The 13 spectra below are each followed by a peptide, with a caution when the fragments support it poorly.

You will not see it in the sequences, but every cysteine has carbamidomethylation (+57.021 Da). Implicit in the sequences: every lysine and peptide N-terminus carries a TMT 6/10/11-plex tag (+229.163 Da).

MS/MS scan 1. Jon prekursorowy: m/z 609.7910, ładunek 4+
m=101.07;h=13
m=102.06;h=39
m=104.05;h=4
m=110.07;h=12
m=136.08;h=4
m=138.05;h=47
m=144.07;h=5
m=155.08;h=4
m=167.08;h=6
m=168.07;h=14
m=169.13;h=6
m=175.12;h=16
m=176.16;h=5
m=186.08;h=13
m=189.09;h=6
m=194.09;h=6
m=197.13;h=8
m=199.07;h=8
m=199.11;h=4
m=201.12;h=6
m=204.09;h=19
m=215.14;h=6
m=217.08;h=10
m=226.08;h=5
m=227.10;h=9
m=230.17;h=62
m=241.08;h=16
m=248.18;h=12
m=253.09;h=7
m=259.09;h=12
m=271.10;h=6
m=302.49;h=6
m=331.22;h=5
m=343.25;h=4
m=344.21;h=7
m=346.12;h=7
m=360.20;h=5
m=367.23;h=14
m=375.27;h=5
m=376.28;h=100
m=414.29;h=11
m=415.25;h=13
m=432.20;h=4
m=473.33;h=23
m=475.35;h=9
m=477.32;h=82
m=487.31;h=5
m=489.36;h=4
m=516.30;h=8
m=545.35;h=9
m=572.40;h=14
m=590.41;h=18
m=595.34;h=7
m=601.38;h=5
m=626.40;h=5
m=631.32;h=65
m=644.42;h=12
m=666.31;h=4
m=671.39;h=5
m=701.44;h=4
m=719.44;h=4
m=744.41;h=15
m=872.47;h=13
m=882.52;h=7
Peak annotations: no ion series assigned
Shortlist: unknown

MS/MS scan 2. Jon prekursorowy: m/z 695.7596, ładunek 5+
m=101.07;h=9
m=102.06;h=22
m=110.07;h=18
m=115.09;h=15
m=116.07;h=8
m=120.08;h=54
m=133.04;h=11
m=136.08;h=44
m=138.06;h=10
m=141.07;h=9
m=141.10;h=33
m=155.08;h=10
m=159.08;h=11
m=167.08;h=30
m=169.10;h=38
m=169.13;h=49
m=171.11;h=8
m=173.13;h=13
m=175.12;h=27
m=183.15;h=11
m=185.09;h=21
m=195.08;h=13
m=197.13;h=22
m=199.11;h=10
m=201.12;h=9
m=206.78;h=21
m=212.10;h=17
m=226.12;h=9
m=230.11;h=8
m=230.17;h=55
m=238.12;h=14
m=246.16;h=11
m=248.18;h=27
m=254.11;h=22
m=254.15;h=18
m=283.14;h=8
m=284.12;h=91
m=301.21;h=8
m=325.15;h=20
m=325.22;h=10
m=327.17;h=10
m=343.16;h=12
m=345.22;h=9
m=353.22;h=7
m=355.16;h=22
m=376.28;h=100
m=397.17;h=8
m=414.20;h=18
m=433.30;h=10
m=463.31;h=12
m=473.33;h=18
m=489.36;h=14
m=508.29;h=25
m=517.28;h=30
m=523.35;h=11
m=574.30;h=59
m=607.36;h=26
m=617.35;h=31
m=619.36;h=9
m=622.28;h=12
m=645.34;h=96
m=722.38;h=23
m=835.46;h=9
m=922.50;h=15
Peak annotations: no ion series assigned
Shortlist: no reliable match

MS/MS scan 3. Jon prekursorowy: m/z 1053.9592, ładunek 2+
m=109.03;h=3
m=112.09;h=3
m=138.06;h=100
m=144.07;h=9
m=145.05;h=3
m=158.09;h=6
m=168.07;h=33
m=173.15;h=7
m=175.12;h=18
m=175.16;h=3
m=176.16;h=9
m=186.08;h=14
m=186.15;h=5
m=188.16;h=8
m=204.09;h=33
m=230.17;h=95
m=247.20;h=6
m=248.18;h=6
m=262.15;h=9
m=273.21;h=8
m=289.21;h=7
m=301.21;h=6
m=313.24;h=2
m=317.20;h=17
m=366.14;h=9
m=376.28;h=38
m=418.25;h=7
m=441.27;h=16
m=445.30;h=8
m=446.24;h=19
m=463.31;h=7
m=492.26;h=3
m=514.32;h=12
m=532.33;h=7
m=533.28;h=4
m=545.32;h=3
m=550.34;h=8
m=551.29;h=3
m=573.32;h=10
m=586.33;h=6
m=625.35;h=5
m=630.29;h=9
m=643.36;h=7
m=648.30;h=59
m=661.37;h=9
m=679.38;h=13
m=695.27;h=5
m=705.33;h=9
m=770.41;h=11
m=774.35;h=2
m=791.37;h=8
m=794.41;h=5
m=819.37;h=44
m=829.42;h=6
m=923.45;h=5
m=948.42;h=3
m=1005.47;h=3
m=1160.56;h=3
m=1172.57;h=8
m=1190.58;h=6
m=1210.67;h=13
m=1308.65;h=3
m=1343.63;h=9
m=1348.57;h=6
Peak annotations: 376.28 (y1 +K), 463.31 (y2 +S), 550.34 (y3 +S), 679.38 (y4 +E), 794.41 (y5 +D), 923.45 (y6 +E), 317.20 (b1 +S), 446.24 (b2 +E), 533.28 (b3 +S), 648.30 (b4 +D), 705.33 (b5 +G), 819.37 (b6 +N), 445.30 (y2-H2O), 532.33 (y3-H2O), 661.37 (y4-H2O), 1190.58 (y9-H3PO4), 630.29 (b4-H2O), 289.21 (a1), 418.25 (a2), 791.37 (a6), 230.17 (tag ion)
Shortlist:
  SESDGNPS[Phospho]TEDESSK, likely, 65%
  SESDGNPST[Phospho]EDESSK, long shot, 35%

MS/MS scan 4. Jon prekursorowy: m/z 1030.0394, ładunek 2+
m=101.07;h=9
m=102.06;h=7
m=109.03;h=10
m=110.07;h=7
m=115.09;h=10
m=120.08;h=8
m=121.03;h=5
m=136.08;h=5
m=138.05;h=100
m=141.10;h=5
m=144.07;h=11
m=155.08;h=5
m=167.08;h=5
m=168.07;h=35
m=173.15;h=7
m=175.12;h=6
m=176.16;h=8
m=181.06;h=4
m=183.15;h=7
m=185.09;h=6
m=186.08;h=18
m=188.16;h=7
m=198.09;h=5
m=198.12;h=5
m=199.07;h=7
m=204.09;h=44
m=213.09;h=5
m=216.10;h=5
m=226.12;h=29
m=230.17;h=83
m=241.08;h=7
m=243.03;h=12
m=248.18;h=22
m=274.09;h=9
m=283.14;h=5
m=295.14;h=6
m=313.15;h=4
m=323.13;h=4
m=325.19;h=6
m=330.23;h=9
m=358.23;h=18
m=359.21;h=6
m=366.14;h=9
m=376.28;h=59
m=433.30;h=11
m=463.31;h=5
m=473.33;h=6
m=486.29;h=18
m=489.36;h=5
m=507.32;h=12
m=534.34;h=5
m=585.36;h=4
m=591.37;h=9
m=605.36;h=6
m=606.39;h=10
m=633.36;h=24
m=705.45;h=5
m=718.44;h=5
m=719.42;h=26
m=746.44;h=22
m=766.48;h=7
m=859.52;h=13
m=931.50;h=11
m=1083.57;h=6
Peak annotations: no ion series assigned
Shortlist: unidentified

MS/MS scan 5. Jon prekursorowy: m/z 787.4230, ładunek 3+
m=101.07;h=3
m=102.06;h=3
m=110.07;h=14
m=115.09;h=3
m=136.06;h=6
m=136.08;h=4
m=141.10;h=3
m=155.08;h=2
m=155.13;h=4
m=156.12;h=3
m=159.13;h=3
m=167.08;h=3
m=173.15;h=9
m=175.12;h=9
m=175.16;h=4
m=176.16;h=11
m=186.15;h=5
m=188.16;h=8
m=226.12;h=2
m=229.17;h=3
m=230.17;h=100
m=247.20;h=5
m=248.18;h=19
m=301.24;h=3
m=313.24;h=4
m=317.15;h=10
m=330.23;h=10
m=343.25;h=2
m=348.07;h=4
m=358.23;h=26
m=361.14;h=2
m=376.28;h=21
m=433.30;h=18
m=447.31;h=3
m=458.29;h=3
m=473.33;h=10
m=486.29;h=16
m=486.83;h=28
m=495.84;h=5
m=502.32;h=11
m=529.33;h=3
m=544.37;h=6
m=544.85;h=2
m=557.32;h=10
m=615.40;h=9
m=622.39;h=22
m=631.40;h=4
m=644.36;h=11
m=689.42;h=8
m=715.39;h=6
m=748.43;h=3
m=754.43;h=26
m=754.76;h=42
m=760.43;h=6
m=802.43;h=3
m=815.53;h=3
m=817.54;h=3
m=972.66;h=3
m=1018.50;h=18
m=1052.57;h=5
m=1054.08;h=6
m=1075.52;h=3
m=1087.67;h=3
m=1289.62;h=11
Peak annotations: 376.28 (y1 +K), 433.30 (y2 +G), 358.23 (b1 +Q), 486.29 (b2 +Q), 557.32 (b3 +A), 644.36 (b4 +S), 715.39 (b5 +A), 802.43 (b6 +S), 1018.50 (b8 +TD), 1075.52 (b9 +G), 1289.62 (b11 +VD), 502.32 (y3-H3PO4), 615.40 (y4-H3PO4), 972.66 (y5-H3PO4), 486.83 (y5-H3PO4++), 622.39 (y8-H3PO4++), 330.23 (a1), 458.29 (a2), 529.33 (a3), 754.43 (precursor-H3PO4+++), 101.07 (imm(Q)), 230.17 (tag ion), 754.76 (precursor-H3PO4+++ isotope)
Shortlist:
  QQASASTDGVDKLS[Phospho]GK selected as M+1, near certain, 99%
Bond coverage: 11 of 15

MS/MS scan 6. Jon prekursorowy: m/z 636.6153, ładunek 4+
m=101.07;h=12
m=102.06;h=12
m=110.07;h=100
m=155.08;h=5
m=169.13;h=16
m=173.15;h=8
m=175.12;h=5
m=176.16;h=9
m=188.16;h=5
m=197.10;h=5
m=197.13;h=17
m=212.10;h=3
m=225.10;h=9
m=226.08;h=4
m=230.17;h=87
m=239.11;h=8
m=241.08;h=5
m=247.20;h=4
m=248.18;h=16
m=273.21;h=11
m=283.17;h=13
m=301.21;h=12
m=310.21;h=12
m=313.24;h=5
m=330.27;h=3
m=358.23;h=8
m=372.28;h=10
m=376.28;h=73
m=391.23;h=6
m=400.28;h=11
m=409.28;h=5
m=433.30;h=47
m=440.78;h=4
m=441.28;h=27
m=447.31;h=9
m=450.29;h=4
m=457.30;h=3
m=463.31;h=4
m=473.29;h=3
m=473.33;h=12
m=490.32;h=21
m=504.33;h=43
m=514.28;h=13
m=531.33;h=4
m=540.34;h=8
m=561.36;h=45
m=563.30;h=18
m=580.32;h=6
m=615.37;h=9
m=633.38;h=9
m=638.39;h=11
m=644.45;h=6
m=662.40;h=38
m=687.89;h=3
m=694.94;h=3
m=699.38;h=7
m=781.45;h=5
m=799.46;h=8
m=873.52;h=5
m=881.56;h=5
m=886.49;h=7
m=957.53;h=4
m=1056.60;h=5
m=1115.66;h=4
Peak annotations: no ion series assigned
Shortlist: unidentified

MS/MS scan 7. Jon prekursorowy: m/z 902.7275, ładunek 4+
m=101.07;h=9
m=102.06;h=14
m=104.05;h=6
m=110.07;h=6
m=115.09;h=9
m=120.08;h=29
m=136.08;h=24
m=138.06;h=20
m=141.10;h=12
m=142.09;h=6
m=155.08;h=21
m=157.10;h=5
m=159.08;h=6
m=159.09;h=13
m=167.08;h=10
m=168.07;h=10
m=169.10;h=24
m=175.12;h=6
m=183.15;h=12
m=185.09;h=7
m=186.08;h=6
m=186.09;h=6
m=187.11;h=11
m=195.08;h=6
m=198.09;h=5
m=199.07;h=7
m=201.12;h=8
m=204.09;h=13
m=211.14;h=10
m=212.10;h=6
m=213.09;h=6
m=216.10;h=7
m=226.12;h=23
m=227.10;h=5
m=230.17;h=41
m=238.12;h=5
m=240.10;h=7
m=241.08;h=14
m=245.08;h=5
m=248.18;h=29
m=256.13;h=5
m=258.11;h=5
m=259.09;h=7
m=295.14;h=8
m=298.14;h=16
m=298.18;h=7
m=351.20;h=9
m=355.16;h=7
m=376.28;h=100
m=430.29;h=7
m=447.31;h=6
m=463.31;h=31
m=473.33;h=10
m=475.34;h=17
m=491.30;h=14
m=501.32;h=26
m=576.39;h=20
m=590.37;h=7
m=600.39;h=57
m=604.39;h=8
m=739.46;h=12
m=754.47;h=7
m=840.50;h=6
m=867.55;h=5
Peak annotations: no ion series assigned
Shortlist: no reliable match

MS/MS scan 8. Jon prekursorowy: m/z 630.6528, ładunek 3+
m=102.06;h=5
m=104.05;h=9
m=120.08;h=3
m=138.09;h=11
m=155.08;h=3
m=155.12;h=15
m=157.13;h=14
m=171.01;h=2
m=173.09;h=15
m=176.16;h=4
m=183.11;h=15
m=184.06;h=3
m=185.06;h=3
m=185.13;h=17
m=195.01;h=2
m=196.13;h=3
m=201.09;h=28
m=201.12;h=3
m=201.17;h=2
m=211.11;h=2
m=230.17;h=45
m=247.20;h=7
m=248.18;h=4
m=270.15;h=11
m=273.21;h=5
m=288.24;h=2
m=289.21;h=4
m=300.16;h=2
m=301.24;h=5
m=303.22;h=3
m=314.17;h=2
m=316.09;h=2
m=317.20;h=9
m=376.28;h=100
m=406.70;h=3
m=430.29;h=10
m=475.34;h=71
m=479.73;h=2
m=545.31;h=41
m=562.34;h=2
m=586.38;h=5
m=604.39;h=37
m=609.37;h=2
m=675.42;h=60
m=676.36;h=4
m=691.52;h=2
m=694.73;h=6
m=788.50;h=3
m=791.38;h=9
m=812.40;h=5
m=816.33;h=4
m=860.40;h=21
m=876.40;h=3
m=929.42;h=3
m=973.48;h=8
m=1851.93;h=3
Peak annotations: no ion series assigned
Shortlist: none found

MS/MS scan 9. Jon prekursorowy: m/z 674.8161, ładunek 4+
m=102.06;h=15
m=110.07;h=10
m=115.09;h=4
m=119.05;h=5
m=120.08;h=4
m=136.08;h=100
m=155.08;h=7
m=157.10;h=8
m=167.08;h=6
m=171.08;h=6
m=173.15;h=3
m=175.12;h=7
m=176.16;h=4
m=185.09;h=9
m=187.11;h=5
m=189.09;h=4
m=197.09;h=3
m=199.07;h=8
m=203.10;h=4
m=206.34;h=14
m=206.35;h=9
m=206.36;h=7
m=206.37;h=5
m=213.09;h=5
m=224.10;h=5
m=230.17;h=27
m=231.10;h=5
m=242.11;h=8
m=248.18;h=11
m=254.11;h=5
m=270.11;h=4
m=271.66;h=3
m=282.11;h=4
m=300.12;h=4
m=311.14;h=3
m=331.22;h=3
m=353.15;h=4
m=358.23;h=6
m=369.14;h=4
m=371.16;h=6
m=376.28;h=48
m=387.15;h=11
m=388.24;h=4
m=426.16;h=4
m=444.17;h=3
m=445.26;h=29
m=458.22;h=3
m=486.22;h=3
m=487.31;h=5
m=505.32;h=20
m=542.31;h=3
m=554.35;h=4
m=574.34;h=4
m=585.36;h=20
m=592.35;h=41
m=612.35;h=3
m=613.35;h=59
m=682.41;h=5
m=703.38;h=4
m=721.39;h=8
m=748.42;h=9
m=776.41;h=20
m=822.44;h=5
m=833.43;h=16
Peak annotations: no ion series assigned
Shortlist: unknown

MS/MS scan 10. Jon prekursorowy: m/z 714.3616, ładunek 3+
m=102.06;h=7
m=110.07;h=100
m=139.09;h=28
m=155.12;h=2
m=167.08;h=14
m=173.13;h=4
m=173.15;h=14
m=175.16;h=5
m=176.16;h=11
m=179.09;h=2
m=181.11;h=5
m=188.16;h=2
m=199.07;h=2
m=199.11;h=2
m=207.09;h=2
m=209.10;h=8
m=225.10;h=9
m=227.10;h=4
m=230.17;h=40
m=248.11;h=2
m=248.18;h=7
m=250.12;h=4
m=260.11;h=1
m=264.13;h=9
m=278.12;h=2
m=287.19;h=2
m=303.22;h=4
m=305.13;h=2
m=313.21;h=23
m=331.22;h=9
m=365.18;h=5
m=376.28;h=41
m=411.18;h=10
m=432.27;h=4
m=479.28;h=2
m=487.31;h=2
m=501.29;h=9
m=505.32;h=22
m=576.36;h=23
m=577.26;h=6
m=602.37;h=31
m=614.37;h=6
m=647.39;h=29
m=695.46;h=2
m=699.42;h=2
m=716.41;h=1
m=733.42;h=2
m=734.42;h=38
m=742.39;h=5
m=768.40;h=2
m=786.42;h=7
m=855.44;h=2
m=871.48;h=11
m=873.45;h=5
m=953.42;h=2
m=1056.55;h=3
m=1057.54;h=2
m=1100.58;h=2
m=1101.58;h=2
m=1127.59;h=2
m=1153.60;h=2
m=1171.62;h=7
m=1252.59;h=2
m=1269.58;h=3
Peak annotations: no ion series assigned
Shortlist: no confident match

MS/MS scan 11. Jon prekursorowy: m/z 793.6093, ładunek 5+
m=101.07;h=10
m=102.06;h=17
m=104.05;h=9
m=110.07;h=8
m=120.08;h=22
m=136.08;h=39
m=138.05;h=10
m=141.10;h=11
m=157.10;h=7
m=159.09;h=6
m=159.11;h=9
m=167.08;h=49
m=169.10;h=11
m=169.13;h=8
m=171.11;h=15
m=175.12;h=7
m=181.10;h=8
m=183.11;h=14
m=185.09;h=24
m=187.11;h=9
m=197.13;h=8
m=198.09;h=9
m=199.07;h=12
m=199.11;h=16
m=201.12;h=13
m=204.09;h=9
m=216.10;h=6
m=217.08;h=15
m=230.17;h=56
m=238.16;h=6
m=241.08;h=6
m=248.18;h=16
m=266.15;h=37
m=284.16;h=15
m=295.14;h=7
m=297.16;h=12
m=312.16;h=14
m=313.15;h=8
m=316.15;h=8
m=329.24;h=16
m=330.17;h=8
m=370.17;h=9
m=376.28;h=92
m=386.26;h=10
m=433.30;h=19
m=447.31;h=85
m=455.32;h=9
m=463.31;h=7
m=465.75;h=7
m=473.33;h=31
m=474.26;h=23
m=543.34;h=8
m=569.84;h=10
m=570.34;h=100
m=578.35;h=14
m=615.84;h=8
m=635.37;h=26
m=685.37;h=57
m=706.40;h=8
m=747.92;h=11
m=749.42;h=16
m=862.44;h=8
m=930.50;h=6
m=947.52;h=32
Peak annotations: no ion series assigned
Shortlist: unidentified

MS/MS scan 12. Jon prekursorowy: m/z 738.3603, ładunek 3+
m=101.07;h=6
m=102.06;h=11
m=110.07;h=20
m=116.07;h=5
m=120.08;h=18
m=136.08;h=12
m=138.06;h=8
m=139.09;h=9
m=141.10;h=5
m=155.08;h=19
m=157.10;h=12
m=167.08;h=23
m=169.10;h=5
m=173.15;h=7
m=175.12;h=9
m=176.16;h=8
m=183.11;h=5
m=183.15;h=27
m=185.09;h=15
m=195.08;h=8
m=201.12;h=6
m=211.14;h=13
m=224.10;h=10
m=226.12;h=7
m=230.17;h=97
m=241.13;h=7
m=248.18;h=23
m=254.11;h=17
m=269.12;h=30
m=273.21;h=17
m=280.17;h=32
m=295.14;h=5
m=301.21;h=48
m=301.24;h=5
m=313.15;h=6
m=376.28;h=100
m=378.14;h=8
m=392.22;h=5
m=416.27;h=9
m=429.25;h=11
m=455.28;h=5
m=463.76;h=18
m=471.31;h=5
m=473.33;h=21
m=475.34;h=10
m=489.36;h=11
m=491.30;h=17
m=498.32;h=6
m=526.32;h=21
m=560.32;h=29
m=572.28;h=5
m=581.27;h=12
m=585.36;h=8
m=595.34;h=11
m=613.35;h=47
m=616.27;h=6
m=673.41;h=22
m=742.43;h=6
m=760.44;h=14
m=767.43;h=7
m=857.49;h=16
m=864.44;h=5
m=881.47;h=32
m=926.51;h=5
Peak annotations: 376.28 (y1 +K), 491.30 (y2 +D), 301.21 (b1 +A), 455.28 (b3 +PG), 526.32 (b4 +A), 613.35 (b5 +S), 767.43 (b7 +PG), 881.47 (b8 +N), 560.32 (y3-H3PO4), 673.41 (y4-H3PO4), 760.44 (y5-H3PO4), 857.49 (y6-H3PO4), 429.25 (y6-H3PO4++), 595.34 (b5-H2O), 864.44 (b8-NH3), 273.21 (a1), 498.32 (a4), 585.36 (a5), 226.12 (int(PGA)), 269.12 (int(PGN)), 313.15 (int(PGAS)), 378.14 (int(PLS[Phospho])), 230.17 (tag ion)
Shortlist:
  APGASPGNPLS[Phospho]PSLS[Phospho]DK, near certain, 98%
Bond coverage: 8 of 16

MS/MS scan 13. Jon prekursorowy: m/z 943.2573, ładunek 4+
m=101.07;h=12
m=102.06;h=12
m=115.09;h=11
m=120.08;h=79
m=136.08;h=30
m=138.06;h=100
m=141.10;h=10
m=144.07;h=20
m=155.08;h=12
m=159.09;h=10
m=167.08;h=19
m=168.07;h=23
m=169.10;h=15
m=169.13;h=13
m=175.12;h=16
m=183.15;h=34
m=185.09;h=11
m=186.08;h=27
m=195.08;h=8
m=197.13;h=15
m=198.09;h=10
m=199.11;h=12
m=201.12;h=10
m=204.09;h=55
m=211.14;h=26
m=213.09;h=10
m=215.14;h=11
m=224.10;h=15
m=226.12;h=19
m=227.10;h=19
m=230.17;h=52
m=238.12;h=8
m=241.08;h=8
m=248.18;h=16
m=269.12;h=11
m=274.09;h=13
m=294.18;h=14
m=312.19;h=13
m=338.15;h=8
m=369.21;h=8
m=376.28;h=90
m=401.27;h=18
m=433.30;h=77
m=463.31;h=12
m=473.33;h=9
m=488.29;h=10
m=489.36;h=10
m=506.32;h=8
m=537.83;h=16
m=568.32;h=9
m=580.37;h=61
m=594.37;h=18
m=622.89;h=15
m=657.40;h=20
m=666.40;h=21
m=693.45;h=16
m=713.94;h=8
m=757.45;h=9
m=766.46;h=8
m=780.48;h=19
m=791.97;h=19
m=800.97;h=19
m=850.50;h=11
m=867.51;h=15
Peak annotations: no ion series assigned
Shortlist: none found

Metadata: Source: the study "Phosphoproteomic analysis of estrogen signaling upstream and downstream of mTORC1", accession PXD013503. Material from Homo sapiens was analysed. The instrument in this experiment was Q Exactive.